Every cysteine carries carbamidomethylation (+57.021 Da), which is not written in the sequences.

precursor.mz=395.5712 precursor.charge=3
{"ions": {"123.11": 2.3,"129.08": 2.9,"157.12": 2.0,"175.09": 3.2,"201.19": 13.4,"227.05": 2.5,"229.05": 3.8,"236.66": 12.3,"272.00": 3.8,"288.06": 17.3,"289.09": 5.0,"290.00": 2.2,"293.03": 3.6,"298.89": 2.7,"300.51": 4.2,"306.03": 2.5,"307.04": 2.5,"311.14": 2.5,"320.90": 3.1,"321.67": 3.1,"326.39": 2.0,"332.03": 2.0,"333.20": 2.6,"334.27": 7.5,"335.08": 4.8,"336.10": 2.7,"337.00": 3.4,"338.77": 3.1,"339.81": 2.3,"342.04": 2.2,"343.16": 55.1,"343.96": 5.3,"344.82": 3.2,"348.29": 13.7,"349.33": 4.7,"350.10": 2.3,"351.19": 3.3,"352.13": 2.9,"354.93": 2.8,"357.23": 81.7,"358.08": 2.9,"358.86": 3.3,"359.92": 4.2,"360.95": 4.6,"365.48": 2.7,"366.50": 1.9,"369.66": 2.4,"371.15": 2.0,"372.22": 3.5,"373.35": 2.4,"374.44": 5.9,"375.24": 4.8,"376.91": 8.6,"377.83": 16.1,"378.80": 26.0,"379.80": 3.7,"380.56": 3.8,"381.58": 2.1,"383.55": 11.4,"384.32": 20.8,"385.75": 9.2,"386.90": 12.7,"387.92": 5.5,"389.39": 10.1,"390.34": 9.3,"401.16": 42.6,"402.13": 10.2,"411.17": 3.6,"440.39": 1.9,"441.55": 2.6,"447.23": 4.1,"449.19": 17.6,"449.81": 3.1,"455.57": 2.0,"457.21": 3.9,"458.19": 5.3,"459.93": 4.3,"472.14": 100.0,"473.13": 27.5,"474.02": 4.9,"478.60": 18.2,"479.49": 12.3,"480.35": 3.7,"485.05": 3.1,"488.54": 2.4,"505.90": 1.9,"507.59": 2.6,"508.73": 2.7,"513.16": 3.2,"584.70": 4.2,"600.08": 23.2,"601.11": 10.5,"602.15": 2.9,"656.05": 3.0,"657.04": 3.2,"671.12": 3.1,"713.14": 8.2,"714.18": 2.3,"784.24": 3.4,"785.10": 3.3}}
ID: LDSGVLSKIPR (confidence 60%); alternatively another sequence or form (confidence 40%)
Observed mass: 1183.692 Da
Assigned peaks: 229.05 = b2, 236.66 = b5++, 272.00 = y2, 288.06 = a3, 348.29 = y6-H2O++, 357.23 = y6++, 389.39 = p-H2O+++, 401.16 = b8++, 472.14 = b5, 473.13 = b5 M+1, 478.60 = y9++, 513.16 = y4, 600.08 = y5, 601.11 = y5 M+1, 713.14 = y6, 714.18 = y6 M+1

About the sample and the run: Untargeted LC-MS runs of samples labelled Opuntia (prickly pear cactus), in two groups coded E and EndoR that were acquired on different occasions. The enzyme used for digestion was trypsin. Fragmentation | CID. Fragment m/z values are accurate only to about 0.5.